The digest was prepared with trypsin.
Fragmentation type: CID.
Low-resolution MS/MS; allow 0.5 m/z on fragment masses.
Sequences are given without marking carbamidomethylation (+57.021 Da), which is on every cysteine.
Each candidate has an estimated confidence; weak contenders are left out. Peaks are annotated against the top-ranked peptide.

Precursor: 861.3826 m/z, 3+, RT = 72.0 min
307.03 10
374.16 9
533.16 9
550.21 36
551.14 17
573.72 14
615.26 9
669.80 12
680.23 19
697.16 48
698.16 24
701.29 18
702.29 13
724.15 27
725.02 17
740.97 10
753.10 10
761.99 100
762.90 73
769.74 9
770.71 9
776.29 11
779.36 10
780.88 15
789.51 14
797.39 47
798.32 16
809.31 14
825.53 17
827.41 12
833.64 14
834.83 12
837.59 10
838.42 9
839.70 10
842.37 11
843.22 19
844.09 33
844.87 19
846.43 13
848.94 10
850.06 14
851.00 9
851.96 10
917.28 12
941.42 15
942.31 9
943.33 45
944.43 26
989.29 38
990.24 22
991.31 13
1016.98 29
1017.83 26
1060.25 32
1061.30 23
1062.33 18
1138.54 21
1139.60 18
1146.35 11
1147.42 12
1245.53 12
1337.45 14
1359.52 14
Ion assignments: {"y2 +CK": 307.03, "y4 +NE": 550.21, "y5 +F": 697.16, "y7 +EY": 989.29, "y8 +A": 1060.25, "y10 +NY": 1337.45, "y12(2+) +DV": 776.29, "y13(2+) +N": 833.64, "b3 +ILF": 374.16, "b6 +GPS": 615.26, "b8 +CA": 846.43, "b9 +A": 917.28, "b11 +ND": 1146.35, "b11(2+)": 573.72, "b12 +V": 1245.53, "b13 +N": 1359.52, "b14(2+) +Y": 761.99, "b15(2+) +A": 797.39, "b17(2+) +EY": 943.33, "b18(2+) +F": 1016.98, "b20(2+) +NE": 1138.54, "y4-NH3": 533.16, "y6-NH3": 843.22, "b13(2+) or y5-NH3": 680.23, "y4 iso1": 551.14, "y5 iso1": 698.16, "y7 iso1": 990.24, "y8 iso1": 1061.30}
Rank 1: ILFGPSCAANDVNYAEYFNECK (firm)
Elemental formula: C114H164N28O37S2; Calculated monoisotopic mass: 2581.1254 Da; Cleavages seen: 13 of 21; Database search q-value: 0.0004; Precursor neutral mass: 2581.126 Da